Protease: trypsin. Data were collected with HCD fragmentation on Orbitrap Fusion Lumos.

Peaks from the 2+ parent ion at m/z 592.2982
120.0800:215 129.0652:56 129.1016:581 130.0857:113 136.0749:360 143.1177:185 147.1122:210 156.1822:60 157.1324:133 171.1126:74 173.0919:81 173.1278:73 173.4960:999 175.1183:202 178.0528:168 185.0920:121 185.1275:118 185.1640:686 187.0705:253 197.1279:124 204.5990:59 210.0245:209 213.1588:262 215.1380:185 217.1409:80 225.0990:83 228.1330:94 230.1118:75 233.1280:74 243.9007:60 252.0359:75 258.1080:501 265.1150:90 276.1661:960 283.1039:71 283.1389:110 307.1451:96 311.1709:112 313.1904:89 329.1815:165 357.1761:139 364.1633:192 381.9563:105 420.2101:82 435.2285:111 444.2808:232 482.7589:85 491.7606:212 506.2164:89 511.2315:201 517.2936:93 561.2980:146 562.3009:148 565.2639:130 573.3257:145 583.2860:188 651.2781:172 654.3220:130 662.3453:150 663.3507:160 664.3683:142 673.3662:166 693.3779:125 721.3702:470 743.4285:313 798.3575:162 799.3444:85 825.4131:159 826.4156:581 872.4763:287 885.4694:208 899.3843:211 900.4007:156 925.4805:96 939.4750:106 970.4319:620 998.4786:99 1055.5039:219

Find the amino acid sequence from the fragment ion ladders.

The neutral mass of the precursor (m/z 592.2982, 2+) is 1182.582 Da.

y series, C-terminal end first, starting from the mass of water plus a proton (19.018):
y1 147.1122: +128.0944 = K
y2 307.1451: +160.0329 = C(+57.02)
y3 364.1633: +57.0182 = G
y4 511.2315: +147.0682 = F
y6 721.3702: +210.1387 = a gap, perhaps L/I + P
y8 998.4786: +277.1084 = a gap, perhaps N + Y
y9 1055.5039: +57.0253 = G
Step from the final y ion to the whole peptide (MH+): 128.09 = K

Putting the steps together: KG[277.1084][210.1387]FGC(cam)K. This is not a full sequence.

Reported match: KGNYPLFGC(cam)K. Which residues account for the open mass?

Gap 277.1084 -> NY (277.106)
Gap 210.1387 -> PL (210.137)
The peptide's calculated mass is 1182.586 Da.

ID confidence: near certain
Matched peaks:
F immonium: 120.0800
y1-H2O: 129.1016
y1-NH3: 130.0857
Y immonium: 136.0749
y1: 147.1122
b3-NH3: 283.1389
y2: 307.1451
y3: 364.1633
y4: 511.2315
p-H2O++: 583.2860
b6: 673.3662
y6: 721.3702
y8: 998.4786
y9: 1055.5039